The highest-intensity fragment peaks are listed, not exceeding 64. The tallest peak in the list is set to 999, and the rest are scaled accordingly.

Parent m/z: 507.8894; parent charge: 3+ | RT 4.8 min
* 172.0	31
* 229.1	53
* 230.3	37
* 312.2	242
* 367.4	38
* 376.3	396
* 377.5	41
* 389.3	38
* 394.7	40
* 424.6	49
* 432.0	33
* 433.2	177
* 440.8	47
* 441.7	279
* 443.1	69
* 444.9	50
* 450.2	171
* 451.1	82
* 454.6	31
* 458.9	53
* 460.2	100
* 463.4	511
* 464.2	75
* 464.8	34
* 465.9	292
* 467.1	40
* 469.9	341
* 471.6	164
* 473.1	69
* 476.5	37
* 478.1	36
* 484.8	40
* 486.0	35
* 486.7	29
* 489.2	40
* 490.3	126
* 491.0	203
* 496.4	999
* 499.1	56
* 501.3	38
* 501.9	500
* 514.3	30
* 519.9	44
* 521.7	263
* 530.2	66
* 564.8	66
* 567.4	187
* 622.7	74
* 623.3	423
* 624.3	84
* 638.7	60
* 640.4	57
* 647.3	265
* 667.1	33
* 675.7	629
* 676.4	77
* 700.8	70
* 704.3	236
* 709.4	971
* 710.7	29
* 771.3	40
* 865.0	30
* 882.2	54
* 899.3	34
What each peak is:
ion	m/z
b2	172.0
b3	229.1
y1	376.3
y1+i	377.5
b4	389.3
y5-NH3²⁺ or y5-H2O²⁺	433.2
b8²⁺	450.2
y2	463.4
y2+i	464.2
y10³⁺	469.9
parent-H2O³⁺	501.9
b9-NH3²⁺ or b9-H2O²⁺	521.7
b9²⁺	530.2
y7²⁺	567.4
y3	623.3
y3+i	624.3
b6	640.4
y8²⁺	647.3
y9²⁺	675.7
y10²⁺	704.3
b7	771.3
b8	899.3
Assignment: NGGC[Carbamidomethyl]NHMQC[Carbamidomethyl]SK[TMT6plex] (confidence 99%)
PTMs: carbamidomethylation on C4, carbamidomethylation on C9 and a TMT 6/10/11-plex tag on K11; Theoretical neutral mass: 1520.6485 Da; Precursor mass error: -1.4 ppm; Share of listed intensity explained: 48%; Measured neutral mass: 1520.646 Da; Order taken from the database: N5-H6

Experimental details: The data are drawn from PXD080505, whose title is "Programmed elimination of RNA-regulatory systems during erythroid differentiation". The study's record names Homo sapiens and Mus musculus. The study asks how the CTLH (GID) ubiquitin ligase complex, directed by YPEL5, eliminates RNA-regulatory proteins during late erythropoiesis. These runs are the 12 basic reversed-phase fractions of one TMT-multiplexed proteomics experiment on sorted blood reticulocytes, apparently comparing mice deficient in UBE2H or MAEA (CTLH pathway components) with controls. Experimental condition: material: sorted blood reticulocytes; method: TMT multiplexed, SPS-MS3 with FAIMS; fraction: BPRP fraction 06. The enzyme used for digestion was trypsin. Frag. method: CID. Fragments were measured at unit resolution, so match them within 0.5 m/z.